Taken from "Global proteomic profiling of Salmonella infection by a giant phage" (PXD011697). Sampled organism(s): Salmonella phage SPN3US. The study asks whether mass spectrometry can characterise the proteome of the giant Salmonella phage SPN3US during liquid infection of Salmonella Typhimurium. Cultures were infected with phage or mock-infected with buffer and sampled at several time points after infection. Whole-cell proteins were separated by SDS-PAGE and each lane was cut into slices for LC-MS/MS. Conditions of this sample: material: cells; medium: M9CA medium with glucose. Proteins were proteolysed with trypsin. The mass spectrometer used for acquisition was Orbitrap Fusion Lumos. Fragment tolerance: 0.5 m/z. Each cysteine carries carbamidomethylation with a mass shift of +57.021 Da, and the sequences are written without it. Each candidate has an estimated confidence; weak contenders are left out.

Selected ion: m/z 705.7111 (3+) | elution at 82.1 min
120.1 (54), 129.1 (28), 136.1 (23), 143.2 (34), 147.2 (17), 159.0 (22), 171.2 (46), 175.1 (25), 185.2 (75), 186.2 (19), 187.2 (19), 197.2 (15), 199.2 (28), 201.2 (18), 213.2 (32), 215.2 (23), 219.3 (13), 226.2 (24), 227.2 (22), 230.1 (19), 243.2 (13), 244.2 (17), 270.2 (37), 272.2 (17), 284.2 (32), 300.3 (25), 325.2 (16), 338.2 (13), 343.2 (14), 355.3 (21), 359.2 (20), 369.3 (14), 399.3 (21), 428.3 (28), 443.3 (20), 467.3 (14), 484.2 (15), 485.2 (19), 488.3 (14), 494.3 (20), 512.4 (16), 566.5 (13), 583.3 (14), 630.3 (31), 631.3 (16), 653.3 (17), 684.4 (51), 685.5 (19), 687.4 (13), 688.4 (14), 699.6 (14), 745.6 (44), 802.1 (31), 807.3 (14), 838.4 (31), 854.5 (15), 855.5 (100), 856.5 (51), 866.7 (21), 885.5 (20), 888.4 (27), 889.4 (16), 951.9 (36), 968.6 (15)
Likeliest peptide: IVGLEIGADDYIPKPFNPR selected as M+1
Estimated probability: 70%
Observed mass: 2114.111 Da (M+1 peak)
Peak assignments: immonium F 120.1; immonium Y 136.1; y1 175.1; a2 185.2; b2 213.2; b3 270.2; y2 272.2; a4 355.3; y7++ 428.3; b5-H2O 494.3; b5 512.4; y9++ 566.5; y5 630.3; y5 isotope 631.3; parent-H2O+++ 699.6; y13++ 745.6; y14++ 802.1; y7 855.5; y7 isotope 856.5; y15++ 866.7; y17++ 951.9; y8 968.6